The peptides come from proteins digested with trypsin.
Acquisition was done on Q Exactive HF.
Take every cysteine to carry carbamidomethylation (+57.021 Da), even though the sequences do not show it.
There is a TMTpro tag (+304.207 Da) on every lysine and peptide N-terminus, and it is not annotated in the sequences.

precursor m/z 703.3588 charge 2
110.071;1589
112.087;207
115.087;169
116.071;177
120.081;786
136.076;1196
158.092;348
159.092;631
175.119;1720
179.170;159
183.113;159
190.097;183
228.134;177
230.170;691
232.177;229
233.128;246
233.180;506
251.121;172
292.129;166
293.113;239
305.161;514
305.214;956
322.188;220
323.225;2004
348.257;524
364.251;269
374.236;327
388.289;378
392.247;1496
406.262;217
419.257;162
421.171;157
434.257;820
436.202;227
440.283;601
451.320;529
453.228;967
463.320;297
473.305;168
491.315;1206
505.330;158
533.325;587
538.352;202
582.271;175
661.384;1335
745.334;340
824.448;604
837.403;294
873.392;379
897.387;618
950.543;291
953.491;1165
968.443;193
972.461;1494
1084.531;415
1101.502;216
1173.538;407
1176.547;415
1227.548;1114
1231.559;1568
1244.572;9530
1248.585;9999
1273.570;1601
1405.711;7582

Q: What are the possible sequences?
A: EVQYEMFR, secure, 99%

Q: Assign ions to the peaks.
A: imm. R-NH3 (112.087), imm. F (120.081), imm. Y (136.076), y1-NH3 (158.092), y1 (175.119), y2-NH3 (305.161), cleaved tag (305.214), y2 (322.188), a1 (406.262), int QYE (421.171), b1 (434.257), y3-NH3 (436.202), y3 (453.228), a2 (505.330), b2 (533.325), y4 (582.271), b3 (661.384), y5 (745.334), b4 (824.448), y6 (873.392), b5 (953.491), y7 (972.461), b6 (1084.531), precursor (1405.711)

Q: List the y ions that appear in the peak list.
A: y1, y2, y3, y4, y5, y6 and y7.

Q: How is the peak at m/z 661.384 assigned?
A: The m/z 661.384 peak is b3, meaning the first 3 residues (EVQ), charge 1+.